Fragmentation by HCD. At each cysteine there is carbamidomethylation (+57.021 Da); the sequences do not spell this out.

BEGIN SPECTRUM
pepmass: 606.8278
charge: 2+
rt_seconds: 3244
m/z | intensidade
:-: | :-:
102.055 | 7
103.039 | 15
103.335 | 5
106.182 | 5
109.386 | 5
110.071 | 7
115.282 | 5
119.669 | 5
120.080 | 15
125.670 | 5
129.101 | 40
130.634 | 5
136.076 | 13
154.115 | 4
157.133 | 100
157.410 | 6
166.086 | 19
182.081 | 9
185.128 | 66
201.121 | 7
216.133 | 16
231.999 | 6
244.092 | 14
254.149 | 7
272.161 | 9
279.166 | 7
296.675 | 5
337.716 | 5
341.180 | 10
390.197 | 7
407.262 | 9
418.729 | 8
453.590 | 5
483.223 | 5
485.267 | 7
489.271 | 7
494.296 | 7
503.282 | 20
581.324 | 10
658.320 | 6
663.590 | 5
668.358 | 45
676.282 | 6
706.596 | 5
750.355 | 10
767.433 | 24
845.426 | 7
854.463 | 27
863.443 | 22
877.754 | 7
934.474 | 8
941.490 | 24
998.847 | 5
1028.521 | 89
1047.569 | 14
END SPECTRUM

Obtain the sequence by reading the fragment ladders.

Given a precursor m/z of 606.8278 and a charge of 2+, the neutral mass equals 1211.641 Da.

Take water plus a proton (19.018) as the start and read the y series from the C-terminus:
y1 166.086: +147.068 = F
y2 279.166: +113.080 = L/I
y3 407.262: +128.096 = K
y4 494.296: +87.034 = S
y5 581.324: +87.028 = S
y6 668.358: +87.034 = S
y7 767.433: +99.075 = V
y8 854.463: +87.030 = S
y9 941.490: +87.027 = S
y10 1028.521: +87.031 = S
Last y ion to MH+: 184.13 = a gap that may be A + L/I (this step gives no order)

b series (read from the N-terminus; start 1.007, a proton):
b2 185.128: +184.121 = a gap that may be A + L/I (this step gives no order)
b3 272.161: +87.033 = S
b? 934.474: +662.313 = unidentified residues
b? 1047.569: +113.095 = L/I
Subtract the last b ion from the whole peptide (MH+, less water): 147.07 = F

So far the sequence reads (184.121 Da)SSSVSSSKLF, with masses in place of the unread parts. I and L are not distinguished.

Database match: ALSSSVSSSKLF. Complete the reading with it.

AL accounts for the 184.121 gap (calc. 184.121).
Total: 1211.640 Da calculated, 1211.641 Da from the precursor.

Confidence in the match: secure, 99%
Assignments:
- y1+, 166.086
- y2+, 279.166
- y3+, 407.262
- y4+, 494.296
- y5+, 581.324
- y6+, 668.358
- y7+, 767.433
- y8+, 854.463
- y9+, 941.490
- y10+, 1028.521
- b2+, 185.128
- b3+, 272.161
- b10+, 934.474
- b11+, 1047.569
- y8-H2O++, 418.729
- b3-H2O+, 254.149
- b4-H2O+, 341.180
- a2+, 157.133
- LS internal, 201.121
- SK internal, 216.133
- SSSK internal, 390.197
- imm F, 120.080